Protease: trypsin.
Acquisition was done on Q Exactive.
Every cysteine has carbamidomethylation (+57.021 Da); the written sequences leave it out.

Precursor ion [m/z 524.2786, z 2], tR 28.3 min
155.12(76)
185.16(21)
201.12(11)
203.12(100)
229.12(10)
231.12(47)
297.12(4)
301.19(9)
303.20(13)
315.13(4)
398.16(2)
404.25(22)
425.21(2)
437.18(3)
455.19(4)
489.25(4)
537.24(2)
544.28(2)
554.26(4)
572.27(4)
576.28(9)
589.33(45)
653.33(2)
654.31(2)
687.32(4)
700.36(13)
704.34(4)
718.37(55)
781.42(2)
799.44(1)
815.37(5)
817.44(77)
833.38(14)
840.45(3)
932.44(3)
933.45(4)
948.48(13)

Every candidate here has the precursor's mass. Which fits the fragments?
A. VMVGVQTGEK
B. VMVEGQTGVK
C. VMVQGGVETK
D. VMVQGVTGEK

Pick B, VMVEGQTGVK. Matches among the b and y ions: 4 for A, 7 for B, 4 for C and 4 for D.

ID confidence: near certain, 99%
Peaks accounted for: 303.20 (y3), 404.25 (y4), 589.33 (y6), 718.37 (y7), 817.44 (y8), 948.48 (y9), 231.12 (b2), 700.36 (y7-H2O), 799.44 (y8-H2O), 203.12 (a2), 201.12 (VE-CO internal), 229.12 (VE internal), 297.12 (EGQ-H2O internal), 315.13 (EGQ internal)